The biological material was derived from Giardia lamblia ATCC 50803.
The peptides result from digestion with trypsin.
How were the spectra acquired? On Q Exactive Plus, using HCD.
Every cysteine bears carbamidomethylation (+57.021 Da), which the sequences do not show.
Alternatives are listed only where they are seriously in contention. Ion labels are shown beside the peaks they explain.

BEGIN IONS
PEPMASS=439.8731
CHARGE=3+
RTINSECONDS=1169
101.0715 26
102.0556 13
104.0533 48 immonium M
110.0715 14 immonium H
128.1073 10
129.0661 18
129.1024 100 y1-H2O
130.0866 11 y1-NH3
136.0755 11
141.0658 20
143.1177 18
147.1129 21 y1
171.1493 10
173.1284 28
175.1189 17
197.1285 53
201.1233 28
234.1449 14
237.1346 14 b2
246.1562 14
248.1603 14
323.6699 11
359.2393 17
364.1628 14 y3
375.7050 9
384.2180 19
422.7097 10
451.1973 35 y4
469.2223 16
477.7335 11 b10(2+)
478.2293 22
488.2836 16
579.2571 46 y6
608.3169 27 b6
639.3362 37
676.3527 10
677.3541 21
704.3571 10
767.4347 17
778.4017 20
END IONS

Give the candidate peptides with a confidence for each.
VHSLNGMGASGCK - 99%

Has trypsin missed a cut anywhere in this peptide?
No missed cleavages.

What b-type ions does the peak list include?
b2, b6 and b10.

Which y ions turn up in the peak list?
y1, y3, y4 and y6.